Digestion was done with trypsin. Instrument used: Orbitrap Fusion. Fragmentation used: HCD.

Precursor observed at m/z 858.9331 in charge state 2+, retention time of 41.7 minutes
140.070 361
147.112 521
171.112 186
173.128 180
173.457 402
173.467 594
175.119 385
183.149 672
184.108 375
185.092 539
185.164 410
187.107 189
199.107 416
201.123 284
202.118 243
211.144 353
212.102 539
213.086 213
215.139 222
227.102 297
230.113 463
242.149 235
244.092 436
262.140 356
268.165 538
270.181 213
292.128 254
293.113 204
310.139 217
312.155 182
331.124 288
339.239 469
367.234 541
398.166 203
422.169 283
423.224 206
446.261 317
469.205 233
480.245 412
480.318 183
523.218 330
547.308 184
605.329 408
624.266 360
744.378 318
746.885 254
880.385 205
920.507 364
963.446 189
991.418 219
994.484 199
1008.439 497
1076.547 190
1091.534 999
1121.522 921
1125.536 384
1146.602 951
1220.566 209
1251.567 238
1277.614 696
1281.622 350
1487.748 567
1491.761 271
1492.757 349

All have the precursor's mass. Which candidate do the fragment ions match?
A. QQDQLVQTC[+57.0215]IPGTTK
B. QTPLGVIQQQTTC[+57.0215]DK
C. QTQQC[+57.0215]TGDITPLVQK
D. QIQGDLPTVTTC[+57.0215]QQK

B; QTPLGVIQQQTTC[+57.0215]DK. Totals of matched b and y ions: 1 for A, 12 for B, 4 for C and 2 for D.

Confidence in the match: almost certain, 99%
Interpreted peaks:
147.112: y_1+ +K
262.140: y_2+ +D
422.169: y_3+ +C[+57.0215]
523.218: y_4+ +T
624.266: y_5+ +T
880.385: y_7+ +QQ
1008.439: y_8+ +Q
1121.522: y_9+ +I
1277.614: y_11+ +GV
1487.748: y_13+ +PL
744.378: y_13++
230.113: b_2+ +QT
991.418: y_8-NH3+
212.102: b_2-H2O+
213.086: b_2-NH3+
310.139: b_3-NH3+
423.224: b_4-NH3+
480.245: b_5-NH3+
202.118: a_2+
268.165: PLG internal
270.181: LGV internal
367.234: PLGV internal
480.318: PLGVI internal